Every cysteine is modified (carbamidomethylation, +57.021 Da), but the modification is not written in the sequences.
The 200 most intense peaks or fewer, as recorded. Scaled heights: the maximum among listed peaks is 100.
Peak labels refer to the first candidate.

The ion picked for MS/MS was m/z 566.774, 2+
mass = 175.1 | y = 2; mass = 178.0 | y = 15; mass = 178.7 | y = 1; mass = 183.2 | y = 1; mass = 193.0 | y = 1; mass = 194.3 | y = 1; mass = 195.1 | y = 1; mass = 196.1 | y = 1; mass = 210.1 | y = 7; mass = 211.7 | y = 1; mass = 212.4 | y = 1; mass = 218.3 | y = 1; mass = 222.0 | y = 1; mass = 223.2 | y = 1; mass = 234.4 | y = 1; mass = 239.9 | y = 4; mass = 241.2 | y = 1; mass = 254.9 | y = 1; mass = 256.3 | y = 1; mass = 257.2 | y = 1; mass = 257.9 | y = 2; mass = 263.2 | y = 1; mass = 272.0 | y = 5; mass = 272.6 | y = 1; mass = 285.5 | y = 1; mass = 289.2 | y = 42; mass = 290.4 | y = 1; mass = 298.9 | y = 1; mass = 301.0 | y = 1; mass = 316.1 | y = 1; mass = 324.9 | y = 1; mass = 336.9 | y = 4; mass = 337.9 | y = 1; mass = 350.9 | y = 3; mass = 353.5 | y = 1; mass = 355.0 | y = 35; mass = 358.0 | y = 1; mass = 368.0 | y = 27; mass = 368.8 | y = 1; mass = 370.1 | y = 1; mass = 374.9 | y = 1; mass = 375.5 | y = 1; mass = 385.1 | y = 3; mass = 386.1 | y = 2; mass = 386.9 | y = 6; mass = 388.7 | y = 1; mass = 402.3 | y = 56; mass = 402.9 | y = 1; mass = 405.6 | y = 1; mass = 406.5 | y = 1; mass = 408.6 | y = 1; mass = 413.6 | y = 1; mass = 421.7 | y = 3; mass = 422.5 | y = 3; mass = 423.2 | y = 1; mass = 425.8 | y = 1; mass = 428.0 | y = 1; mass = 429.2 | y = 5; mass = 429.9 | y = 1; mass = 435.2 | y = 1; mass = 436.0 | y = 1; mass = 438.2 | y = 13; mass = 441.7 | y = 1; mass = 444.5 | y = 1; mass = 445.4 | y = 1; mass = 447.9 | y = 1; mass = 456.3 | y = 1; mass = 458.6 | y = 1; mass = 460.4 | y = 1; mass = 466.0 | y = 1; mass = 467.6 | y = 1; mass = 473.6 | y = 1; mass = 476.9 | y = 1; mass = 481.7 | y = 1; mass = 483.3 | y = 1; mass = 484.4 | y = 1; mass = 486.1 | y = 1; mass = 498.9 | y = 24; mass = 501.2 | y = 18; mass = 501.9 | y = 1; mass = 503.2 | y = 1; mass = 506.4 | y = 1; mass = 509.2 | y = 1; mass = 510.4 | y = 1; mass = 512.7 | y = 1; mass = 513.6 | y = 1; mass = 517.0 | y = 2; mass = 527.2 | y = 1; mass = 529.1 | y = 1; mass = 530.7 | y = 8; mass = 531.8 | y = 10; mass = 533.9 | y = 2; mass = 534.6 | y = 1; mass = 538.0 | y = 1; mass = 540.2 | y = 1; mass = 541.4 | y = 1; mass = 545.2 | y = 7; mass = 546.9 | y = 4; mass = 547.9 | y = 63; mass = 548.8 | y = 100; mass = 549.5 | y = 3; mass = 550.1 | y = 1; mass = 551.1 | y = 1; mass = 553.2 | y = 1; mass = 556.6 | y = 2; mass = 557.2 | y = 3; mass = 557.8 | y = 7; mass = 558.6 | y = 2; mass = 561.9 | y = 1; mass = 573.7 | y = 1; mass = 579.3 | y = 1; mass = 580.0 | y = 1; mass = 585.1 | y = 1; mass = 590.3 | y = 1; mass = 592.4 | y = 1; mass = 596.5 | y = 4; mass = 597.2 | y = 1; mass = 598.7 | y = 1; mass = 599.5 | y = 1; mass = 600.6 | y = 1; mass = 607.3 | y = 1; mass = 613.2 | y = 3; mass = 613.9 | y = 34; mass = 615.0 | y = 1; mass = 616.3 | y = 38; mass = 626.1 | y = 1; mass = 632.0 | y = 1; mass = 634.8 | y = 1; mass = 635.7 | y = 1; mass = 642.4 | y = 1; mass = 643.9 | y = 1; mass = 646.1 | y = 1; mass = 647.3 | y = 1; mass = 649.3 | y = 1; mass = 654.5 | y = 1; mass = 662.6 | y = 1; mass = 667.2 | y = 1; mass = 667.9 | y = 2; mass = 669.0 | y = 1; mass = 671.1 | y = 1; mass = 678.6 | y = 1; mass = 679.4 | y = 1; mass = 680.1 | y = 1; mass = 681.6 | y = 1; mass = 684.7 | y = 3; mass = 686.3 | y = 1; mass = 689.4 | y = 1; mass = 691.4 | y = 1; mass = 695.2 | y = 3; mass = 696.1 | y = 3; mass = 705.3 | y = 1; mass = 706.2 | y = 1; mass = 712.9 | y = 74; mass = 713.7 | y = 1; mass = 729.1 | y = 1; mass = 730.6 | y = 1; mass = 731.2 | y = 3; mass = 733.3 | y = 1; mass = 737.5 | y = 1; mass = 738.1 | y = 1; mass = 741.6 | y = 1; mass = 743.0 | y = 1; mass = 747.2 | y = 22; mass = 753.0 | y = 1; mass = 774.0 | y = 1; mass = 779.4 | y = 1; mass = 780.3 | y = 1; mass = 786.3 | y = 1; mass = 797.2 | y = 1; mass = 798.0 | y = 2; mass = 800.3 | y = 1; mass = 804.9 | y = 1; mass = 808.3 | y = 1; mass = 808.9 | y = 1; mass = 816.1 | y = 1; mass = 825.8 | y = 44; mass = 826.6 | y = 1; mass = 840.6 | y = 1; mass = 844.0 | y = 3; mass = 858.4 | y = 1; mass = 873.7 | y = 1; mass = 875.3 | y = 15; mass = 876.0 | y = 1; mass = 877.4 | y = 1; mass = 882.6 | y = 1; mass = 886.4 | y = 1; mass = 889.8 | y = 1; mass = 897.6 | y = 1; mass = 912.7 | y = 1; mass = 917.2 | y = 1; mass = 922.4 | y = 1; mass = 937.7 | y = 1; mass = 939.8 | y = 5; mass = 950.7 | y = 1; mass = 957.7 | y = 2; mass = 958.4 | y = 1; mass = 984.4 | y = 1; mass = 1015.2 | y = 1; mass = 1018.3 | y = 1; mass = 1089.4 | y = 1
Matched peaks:
* 402.3 = y3
* 289.2 = y2
* 616.3 = y5
* 368.0 = b3-H2O
* 747.2 = y6
* 501.2 = y4
* 875.3 = y7
* 438.2 = y7++
* 557.8 = p-H2O++
* 272.0 = y2-NH3
* 239.9 = b2-H2O
* 385.1 = y3-NH3
* 731.2 = b6
* 175.1 = y1
* 257.9 = b2
* 368.8 = b3-H2O isotope
Suggested sequence: EQQMDVINR
Reliability: very strong
Explained intensity: 31% | Bond coverage: 7 of 8 | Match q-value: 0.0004 | Protein's organism: Trichococcus patagoniensis | Observed mass: 1131.533 Da

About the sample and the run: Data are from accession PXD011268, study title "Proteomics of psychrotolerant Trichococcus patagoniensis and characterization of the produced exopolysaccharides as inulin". The origin of the sample is Trichococcus patagoniensis. For digestion, trypsin was used. Precursors were fragmented using CID; instrument: LTQ Orbitrap. Low-resolution MS/MS; allow 0.5 m/z on fragment masses.